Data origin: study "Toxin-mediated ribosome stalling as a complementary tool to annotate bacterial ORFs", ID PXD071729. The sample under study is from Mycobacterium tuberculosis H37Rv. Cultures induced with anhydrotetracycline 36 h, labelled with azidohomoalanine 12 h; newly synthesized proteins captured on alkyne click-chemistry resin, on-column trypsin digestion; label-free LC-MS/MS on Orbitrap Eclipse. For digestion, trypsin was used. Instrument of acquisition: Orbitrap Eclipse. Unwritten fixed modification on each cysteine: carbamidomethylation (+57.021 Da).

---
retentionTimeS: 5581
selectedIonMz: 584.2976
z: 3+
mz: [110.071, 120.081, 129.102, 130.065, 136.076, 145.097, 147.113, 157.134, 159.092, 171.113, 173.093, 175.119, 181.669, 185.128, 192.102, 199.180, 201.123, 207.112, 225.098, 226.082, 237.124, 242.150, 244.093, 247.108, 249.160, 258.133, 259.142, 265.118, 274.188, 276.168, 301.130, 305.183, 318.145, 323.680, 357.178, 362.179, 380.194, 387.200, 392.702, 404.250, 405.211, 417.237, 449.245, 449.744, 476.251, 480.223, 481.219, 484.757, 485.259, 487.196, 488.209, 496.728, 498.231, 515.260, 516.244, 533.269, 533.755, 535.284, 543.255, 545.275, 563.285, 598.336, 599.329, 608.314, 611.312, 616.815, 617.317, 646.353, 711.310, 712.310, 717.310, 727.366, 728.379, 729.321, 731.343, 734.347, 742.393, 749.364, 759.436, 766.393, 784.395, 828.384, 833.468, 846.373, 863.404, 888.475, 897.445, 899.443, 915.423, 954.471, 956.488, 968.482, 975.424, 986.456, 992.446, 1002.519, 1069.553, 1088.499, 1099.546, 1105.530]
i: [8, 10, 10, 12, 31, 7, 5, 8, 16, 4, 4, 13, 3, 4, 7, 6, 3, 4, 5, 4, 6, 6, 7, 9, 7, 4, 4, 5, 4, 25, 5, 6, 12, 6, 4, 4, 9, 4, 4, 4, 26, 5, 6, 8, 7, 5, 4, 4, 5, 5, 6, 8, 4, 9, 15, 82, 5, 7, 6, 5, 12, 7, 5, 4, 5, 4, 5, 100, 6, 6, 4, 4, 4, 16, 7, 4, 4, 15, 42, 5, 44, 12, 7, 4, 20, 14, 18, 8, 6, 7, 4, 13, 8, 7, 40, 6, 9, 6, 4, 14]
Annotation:
120.081	F immonium
159.092	W immonium
175.119	y1
226.082	internal-NE-H2O
242.150	internal-LQ
244.093	internal-NE
258.133	y4-H2O²⁺
259.142	b2-NH3
276.168	b2
301.130	internal-WN
323.680	y5²⁺
357.178	internal-NEL
387.200	b3-H2O
405.211	b3
476.251	b4
488.209	b8-NH3²⁺
496.728	b8²⁺
515.260	y4-H2O
516.244	y4-NH3
533.269	y4
535.284	a5
545.275	b5-H2O
563.285	b5
646.353	y5
731.343	b6-H2O
749.364	b6
759.436	y6
846.373	b7-NH3
863.404	b7
888.475	y7
975.424	b8-NH3
992.446	b8
1002.519	y8
1088.499	b9-NH3
1105.530	b9
Peptide: KFEASWNELLQETR (almost certain)
Monoisotopic mass: 1749.8686 Da
Error: +1.4 ppm
Explained intensity: 54%
Cleavages seen: 10 of 13
Protein's organism: Mycobacterium tuberculosis
Observed mass: 1749.871 Da
Probably mixed in: ELHYADVSALYTAIGEGHVSAK (4+, m/z 583.55): y1 147.113, y3 305.183, b3 380.194, y4 404.250, b4 543.255, b6 729.321, y8 784.395, b7 828.384, b8 915.423, b9 986.456, b10 1099.546